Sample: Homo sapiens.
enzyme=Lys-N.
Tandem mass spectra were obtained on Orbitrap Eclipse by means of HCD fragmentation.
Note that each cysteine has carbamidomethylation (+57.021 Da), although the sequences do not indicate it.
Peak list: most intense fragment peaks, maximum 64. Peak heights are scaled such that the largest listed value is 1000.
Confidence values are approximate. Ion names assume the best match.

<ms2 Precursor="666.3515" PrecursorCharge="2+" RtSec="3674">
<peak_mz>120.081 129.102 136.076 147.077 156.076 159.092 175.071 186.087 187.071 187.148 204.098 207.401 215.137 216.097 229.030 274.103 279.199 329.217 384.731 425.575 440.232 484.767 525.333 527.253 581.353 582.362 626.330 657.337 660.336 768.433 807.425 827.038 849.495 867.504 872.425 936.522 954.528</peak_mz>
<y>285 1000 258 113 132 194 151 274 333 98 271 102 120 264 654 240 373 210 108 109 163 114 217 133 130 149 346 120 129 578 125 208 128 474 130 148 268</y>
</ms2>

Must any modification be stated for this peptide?
No modifications to list.

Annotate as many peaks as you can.
  204.098 y_2 +QG
  329.217 b_3 +KLS
  525.333 b_5 +PV
  582.362 b_6 +G
  768.433 b_7 +W
  384.731 b_7++
  867.504 b_8 +V
  954.528 b_9 +S
  186.087 y_2-H2O
  187.071 y_2-NH3
  274.103 y_3-NH3
  849.495 b_8-H2O
  936.522 b_9-H2O
  657.337 precursor-H2O++
  626.330 internal PVGWVS
  159.092 Imm-W

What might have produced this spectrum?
{"KLSPVGWVSSSQG": 0.99}

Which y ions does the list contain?
y2.

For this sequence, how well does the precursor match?
That is an error of +0.2 ppm, since the calculated m/z is 666.3513.